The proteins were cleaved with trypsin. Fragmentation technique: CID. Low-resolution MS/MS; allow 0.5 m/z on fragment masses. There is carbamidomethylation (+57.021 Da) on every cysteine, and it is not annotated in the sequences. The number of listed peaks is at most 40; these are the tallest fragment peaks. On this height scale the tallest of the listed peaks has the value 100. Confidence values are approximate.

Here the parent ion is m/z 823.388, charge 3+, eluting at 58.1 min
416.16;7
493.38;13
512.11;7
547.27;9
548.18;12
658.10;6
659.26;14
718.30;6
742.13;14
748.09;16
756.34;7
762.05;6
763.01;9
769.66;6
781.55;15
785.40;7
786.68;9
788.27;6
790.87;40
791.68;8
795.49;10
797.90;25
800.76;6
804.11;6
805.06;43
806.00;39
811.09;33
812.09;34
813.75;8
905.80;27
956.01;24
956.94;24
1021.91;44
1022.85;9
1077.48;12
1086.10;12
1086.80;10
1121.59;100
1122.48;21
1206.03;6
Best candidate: ILAQMTGTEYMQ(deam)DPDEEALRR, 45%; or ILAQ(deam)MTGTEYMQDPDEEALRR, 30%; or another sequence or form, 25%
The doubt is over which residue is modified.
Measured neutral mass: 2467.142 Da
Assigned peaks under the best match:
ion	m/z
y8^2	493.38
b13^2 or y19-18^3	742.13
y19^3	748.09
y6-17	756.34
b14^2	790.87
y15^2	905.80
y17^2	1021.91
y18^2	1086.10
y19^2	1121.59